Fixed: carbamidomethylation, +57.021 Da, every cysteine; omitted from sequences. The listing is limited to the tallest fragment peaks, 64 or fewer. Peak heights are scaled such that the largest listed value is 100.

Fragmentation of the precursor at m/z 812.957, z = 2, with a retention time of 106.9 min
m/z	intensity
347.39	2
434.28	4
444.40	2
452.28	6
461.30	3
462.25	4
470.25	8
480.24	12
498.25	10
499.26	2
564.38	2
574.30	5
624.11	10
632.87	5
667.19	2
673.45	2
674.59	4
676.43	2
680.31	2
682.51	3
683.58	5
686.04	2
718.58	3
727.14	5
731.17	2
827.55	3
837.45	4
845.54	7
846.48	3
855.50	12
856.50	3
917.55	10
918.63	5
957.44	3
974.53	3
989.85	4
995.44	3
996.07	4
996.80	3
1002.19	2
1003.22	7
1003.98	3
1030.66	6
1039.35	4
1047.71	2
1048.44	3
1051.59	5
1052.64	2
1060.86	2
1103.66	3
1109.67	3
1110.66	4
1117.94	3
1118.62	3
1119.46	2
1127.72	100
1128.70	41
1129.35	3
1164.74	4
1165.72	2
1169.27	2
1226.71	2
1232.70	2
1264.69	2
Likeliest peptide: ATTSHPLFPVLNSLK
Match confidence: 0.99
Matched intensity: 68%
Cleavages seen: 10 of 14
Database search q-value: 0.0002
Protein: Uncharacterized protein (Bd2212, Q6ML11)
Organism: Bdellovibrio bacteriovorus
Order taken from the database: A1-T3, S13-K15
Annotated peaks: 347.39 = y3; 461.30 = y4; 470.25 = a5; 480.24 = b5-H2O; 498.25 = b5; 499.26 = b5 iso1; 564.38 = y10 2+; 574.30 = y5; 624.11 = y11-H2O 2+; 632.87 = y11 2+; 673.45 = y6; 676.43 = y12 2+; 837.45 = b8-H2O; 855.50 = b8; 856.50 = b8 iso1; 917.55 = y8; 918.63 = y8 iso1; 1030.66 = y9; 1051.59 = b10; 1052.64 = b10 iso1; 1109.67 = y10-H2O; 1110.66 = y10-NH3; 1127.72 = y10; 1128.70 = y10 iso1; 1164.74 = b11; 1165.72 = b11 iso1

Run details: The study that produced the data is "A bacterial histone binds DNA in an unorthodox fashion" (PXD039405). The sample: organism: Bdellovibrio bacteriovorus; material: cells; extract: sucrose gradient top fraction (soluble cytosolic proteins); method: LTQ Orbitrap Velos, CID, 120 min stepped gradient. Enzymatic digestion was performed using trypsin. Fragmentation was done with CID. Low-resolution MS/MS; allow 0.5 m/z on fragment masses.